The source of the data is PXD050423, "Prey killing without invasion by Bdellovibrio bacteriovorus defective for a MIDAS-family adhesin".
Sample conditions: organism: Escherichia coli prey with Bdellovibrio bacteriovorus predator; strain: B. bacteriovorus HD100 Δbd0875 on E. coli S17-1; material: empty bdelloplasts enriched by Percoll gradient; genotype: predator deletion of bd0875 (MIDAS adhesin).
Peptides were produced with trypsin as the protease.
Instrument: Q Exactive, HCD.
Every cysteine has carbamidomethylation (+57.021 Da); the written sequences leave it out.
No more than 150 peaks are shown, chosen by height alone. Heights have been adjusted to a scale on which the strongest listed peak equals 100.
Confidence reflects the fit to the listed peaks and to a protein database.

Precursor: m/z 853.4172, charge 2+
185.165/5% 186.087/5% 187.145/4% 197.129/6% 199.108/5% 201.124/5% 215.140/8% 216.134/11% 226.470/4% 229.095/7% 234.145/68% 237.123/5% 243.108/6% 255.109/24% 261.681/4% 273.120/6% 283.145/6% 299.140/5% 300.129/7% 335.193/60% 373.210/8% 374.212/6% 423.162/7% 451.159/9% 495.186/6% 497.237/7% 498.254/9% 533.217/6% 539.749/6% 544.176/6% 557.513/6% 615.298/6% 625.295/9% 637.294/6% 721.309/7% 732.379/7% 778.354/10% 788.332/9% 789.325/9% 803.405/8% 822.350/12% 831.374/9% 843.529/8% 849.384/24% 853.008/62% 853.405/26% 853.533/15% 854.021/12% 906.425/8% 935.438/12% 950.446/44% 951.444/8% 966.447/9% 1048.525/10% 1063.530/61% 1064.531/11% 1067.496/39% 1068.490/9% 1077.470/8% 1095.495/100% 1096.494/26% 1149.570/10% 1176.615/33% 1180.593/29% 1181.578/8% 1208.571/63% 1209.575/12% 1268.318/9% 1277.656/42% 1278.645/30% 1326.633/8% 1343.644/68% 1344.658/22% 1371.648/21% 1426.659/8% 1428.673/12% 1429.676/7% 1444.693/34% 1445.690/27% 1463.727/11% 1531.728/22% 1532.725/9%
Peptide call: AGNGETILTSELYTSK and a sodium ion in place of a proton (+21.982 Da), position not fixed by the fragments 0.90
Precursor neutral mass: 1704.820 Da
Peaks accounted for: 234.15: y2 +SK | 335.19: y3 +T | 498.25: y4 +Y | 849.38: y7 +SE[+21.9819]L | 950.45: y8 +T | 1063.53: y9 +L | 1176.62: y10 +I | 1277.66: y11 +T | 1463.73: y13 +GE | 732.38: y13^2+ | 243.11: b3 +AGN | 300.13: b4 +G | 1095.50: b11 | 1208.57: b12 +L | 1371.65: b13 +Y | 216.13: y2-H2O | 831.37: y7-H2O | 625.30: b7-H2O | 1077.47: b11-H2O | 1067.50: a11 | 1343.64: a13 | 187.15: internal TI-CO | 197.13: internal TI-H2O | 215.14: internal TI | 229.10: internal GNG | 951.44: y8 isotope | 1064.53: y9 isotope | 1068.49: a11 isotope | 1096.49: b11 isotope | 1209.58: b12 isotope | 1344.66: a13 isotope